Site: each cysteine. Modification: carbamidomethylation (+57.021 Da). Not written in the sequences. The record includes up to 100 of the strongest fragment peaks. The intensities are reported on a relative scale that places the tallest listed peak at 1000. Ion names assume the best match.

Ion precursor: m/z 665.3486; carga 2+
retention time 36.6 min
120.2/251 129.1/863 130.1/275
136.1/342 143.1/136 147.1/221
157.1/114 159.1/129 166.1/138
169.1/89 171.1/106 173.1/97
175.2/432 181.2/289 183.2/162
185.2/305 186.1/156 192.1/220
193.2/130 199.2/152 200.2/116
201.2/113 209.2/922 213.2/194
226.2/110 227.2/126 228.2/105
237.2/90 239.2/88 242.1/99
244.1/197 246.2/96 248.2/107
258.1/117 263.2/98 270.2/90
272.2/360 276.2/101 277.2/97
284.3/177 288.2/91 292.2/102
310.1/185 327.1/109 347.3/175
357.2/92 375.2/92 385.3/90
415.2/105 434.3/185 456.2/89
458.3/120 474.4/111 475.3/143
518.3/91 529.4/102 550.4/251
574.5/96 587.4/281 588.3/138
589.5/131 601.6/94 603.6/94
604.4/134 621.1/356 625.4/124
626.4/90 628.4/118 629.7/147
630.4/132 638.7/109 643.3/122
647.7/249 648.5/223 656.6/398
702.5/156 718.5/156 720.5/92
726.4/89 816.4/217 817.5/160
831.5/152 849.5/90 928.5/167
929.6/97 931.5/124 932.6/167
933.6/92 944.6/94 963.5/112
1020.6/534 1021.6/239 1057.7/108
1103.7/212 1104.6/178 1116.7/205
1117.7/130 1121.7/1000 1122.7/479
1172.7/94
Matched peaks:
| m/z | ion |
|---|---|
| 120.2 | immonium F |
| 157.1 | y1-H2O |
| 175.2 | y1 |
| 181.2 | a2 |
| 209.2 | b2 |
| 270.2 | y2-H2O |
| 288.2 | y2 |
| 292.2 | b3-H2O |
| 310.1 | b3 |
| 375.2 | y3 |
| 474.4 | y4 |
| 587.4 | y5 |
| 588.3 | y5 13C |
| 621.1 | y11-H2O 2+ |
| 628.4 | b6 |
| 656.6 | precursor-H2O 2+ |
| 702.5 | y6 |
| 831.5 | y7-H2O |
| 849.5 | y7 |
| 963.5 | y8 |
| 1020.6 | y9 |
| 1021.6 | y9 13C |
| 1103.7 | y10-H2O |
| 1121.7 | y10 |
| 1122.7 | y10 13C |
ID: AHTGNFDIVSLR (confident, 99%)
Precursor error: -0.8 ppm; Share of listed intensity explained: 38%; Bond coverage: 10 of 11; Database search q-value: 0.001; Protein's organism: Exaiptasia diaphana

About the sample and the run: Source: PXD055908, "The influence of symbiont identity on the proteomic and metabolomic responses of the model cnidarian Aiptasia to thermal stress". Species of origin: Exaiptasia diaphana. Experimental condition: material: host tissue fraction (symbionts removed). Digest: trypsin. Fragmentation was carried out by HCD, with Orbitrap Fusion Lumos as the instrument. Fragment masses are of low resolution, good to about 0.5 m/z.